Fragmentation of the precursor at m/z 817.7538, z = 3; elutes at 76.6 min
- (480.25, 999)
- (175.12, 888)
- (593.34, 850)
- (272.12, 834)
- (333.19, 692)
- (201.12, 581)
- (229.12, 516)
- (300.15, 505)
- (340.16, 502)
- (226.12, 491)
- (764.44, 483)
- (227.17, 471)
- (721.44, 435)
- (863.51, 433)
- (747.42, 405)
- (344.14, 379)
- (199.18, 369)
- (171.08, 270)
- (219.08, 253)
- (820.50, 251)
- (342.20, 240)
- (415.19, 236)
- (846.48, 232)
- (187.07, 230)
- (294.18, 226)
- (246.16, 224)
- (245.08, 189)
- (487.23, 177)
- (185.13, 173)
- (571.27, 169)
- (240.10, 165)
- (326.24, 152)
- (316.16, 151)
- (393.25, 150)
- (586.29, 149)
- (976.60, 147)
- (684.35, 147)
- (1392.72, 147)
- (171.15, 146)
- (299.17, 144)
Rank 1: GVDLDALLDMSTDELVK(carb)LFSAR
Confidence in the match: 90%
PTMs: carbamylation on K17; Chemical formula: C106H175N27O37S; Calculated monoisotopic mass: 2450.2363 Da; Bonds covered: 11 of 21; Stretches of unproven order: G1-D3, L4-A6, L8-E14
Ions assigned:
- (480.25, 999) y4
- (175.12, 888) y1
- (593.34, 850) y5
- (272.12, 834) b3
- (333.19, 692) y3
- (201.12, 581) DL-28 internal
- (229.12, 516) DL internal
- (300.15, 505) LDA internal
- (340.16, 502) ?
- (226.12, 491) ?
- (764.44, 483) y6
- (227.17, 471) LL internal
- (721.44, 435) ?
- (863.51, 433) y7
- (747.42, 405) y6-17
- (344.14, 379) DLD internal
- (199.18, 369) LL-28 internal
- (171.08, 270) ?
- (219.08, 253) MS internal
- (820.50, 251) ?
- (342.20, 240) LLD internal
- (415.19, 236) ?
- (846.48, 232) y7-17
- (187.07, 230) DA internal
- (294.18, 226) ?
- (246.16, 224) y2
- (245.08, 189) DE internal
- (487.23, 177) ?
- (185.13, 173) AL internal
- (571.27, 169) b6
- (240.10, 165) ?
- (326.24, 152) ?
- (316.16, 151) y3-17
- (393.25, 150) ?
- (586.29, 149) ?
- (976.60, 147) y8
- (684.35, 147) b7
- (1392.72, 147) ?
- (171.15, 146) ?
- (299.17, 144) ?

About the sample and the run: The protease here was trypsin. The experiment used HCD for fragmentation.